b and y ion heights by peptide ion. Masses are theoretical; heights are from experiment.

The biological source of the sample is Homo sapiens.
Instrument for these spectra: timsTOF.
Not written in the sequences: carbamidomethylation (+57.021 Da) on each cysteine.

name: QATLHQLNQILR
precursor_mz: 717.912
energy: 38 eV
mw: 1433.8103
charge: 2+
m/z|intensité|attribution
529.3456|450|y(4)
551.2936|459|b(5)
643.3886|1000|y(5)
679.3522|414|b(6)
756.4727|541|y(6)
1021.5901|784|y(8)
1134.6742|595|y(9)
1235.7219|171|y(10)
1260.7059|414|b(11)
//

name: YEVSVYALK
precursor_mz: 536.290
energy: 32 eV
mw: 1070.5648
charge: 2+
m/z|intensité|attribution
260.1969|856|y(2)
293.1132|737|b(2)
331.2340|737|y(3)
479.2137|550|b(4)
494.2973|519|y(4)
578.2820|456|b(5)
593.3657|531|y(5)
680.3978|1000|y(6)
779.4662|413|y(7)
908.5088|56|y(8)
//

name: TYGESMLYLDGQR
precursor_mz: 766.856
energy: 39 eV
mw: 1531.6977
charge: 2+
m/z|intensité|attribution
265.1183|713|b(2)
360.1990|374|y(3)
451.1823|1000|b(4)
475.2260|661|y(4)
588.3100|982|y(5)
751.3734|609|y(6)
782.3389|191|b(7)
864.4574|713|y(7)
995.4979|522|y(8)
1082.5299|513|y(9)
1211.5725|261|y(10)
1268.5940|669|y(11)
//

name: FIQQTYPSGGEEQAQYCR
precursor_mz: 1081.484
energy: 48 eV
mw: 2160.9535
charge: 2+
m/z|intensité|attribution
261.1598|80|b(2)
335.1496|457|y(2)
389.2183|425|b(3)
498.2129|668|y(3)
517.2769|425|b(4)
618.3246|1000|b(5)
626.2715|252|y(4)
697.3086|343|y(5)
781.3879|625|b(6)
825.3672|205|y(6)
878.4407|50|b(7)
954.4098|236|y(7)
965.4727|234|b(8)
1022.4942|223|b(9)
1079.5156|136|b(10)
1083.4524|175|y(8)
1140.4739|134|y(9)
1197.4954|130|y(10)
1208.5582|109|b(11)
1284.5273|77|y(11)
1381.5801|509|y(12)
1465.6594|116|b(13)
1536.6965|95|b(14)
1544.6434|146|y(13)
1645.6912|118|y(14)
//

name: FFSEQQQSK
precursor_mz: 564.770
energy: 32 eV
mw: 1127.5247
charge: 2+
m/z|intensité|attribution
234.1448|159|y(2)
295.1441|335|b(2)
362.2034|150|y(3)
382.1761|24|b(3)
490.2620|240|y(4)
511.2187|143|b(4)
618.3206|397|y(5)
639.2773|95|b(5)
747.3632|278|y(6)
767.3359|254|b(6)
834.3952|1000|y(7)
981.4636|140|y(8)
982.4265|69|b(8)
//

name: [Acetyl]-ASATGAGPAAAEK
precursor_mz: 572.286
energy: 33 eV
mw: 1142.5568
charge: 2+
m/z|intensité|attribution
272.1241|1000|b(3)
373.1718|584|b(4)
655.3046|159|b(8)
771.3995|637|y(9)
872.4472|726|y(10)
943.4843|451|y(11)
1030.5164|531|y(12)
//

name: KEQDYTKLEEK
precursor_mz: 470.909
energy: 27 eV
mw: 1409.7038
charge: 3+
m/z|intensité|attribution
276.1554|600|y(2)
374.2160|864|y(6)++
386.2034|344|b(3)
405.1980|720|y(3)
501.2303|440|b(4)
518.2820|1000|y(4)
568.2852|848|b(9)++
577.2904|712|y(9)++
632.8064|544|b(10)++
641.8117|488|y(10)++
646.3770|592|y(5)
664.2937|184|b(5)
747.4247|400|y(6)
765.3414|488|b(6)
893.4363|456|b(7)
910.4880|168|y(7)
1025.5150|240|y(8)
//